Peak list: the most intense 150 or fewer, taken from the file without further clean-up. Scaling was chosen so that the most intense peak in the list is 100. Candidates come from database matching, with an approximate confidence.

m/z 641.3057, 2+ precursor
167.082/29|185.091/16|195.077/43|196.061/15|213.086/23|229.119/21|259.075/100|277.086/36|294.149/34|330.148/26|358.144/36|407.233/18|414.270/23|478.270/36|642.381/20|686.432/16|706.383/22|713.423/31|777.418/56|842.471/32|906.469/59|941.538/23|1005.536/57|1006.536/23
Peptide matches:
1. EM(ox)VEADIALM(ox)K, probability 0.99
Modifications: oxidation on M2 and oxidation on M10 | Formula: C53H92N12O20S2 | Calculated monoisotopic mass: 1280.5992 Da | Error: -1.9 ppm | Share of listed intensity explained: 78% | Backbone bonds with an ion: 7 of 10 | Observed mass: 1280.597 Da
Interpreted peaks:
213.086 → b2-CH4SO
229.119 → int(VE)
259.075 → b2-H2O
277.086 → b2
294.149 → y2
358.144 → b3-H2O
407.233 → y3
414.270 → y4-CH4SO
478.270 → y4
642.381 → y6-CH4SO
706.383 → y6
713.423 → y7-CH4SO
777.418 → y7
906.469 → y8
941.538 → y9-CH4SO
1005.536 → y9
1006.536 → y9 13C

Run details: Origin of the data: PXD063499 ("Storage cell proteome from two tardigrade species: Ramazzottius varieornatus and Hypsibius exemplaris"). Species listed for the study: Ramazzottius varieornatus and Hypsibius exemplaris. Peptides were produced with trypsin as the protease. MS/MS on Orbitrap Exploris 480, fragmentation by HCD.